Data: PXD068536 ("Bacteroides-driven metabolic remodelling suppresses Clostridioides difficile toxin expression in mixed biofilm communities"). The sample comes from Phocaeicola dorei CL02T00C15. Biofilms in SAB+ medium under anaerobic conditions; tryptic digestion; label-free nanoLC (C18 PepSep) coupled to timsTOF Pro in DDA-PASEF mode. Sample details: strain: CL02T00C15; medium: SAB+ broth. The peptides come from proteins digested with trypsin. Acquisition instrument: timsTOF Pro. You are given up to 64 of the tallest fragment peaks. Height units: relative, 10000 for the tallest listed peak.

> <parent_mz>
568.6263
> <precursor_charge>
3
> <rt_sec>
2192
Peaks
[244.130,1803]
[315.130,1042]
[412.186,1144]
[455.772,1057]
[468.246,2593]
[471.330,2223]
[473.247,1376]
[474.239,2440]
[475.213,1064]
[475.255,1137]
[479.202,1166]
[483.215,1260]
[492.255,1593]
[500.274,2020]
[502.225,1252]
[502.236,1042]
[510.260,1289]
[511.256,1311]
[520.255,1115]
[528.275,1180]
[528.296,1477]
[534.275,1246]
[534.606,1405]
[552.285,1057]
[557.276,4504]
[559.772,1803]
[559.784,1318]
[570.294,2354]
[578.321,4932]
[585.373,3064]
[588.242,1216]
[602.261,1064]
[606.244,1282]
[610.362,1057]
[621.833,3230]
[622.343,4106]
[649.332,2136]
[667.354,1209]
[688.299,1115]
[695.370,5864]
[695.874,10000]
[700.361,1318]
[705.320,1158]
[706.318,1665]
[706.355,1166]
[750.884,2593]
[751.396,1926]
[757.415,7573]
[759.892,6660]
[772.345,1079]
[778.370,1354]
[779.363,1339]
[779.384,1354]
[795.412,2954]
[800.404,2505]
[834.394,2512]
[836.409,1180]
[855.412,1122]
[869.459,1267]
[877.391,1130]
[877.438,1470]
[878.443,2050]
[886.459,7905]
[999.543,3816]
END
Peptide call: NAEFSGVLEGDNPVKK (99%)
PTMs: none | Chemical formula: C74H118N20O26 | Calculated mass: 1702.8526 Da | Intensity explained: 45% | Bonds covered: 12 of 15 | Measured neutral mass: 1702.857 Da
Labelled peaks: 471.330 -> y4, 585.373 -> y5, 757.415 -> y7, 886.459 -> y8, 999.543 -> y9, 500.274 -> y9(2+), 578.321 -> y11(2+), 621.833 -> y12(2+), 695.370 -> y13(2+), 759.892 -> y14(2+), 795.412 -> y15(2+), 315.130 -> b3, 606.244 -> b6, 705.320 -> b7, 779.384 -> b15(2+), 750.884 -> y14-H2O(2+), 588.242 -> b6-H2O, 688.299 -> b7-NH3, 800.404 -> b8-H2O, 244.130 -> int(SGV)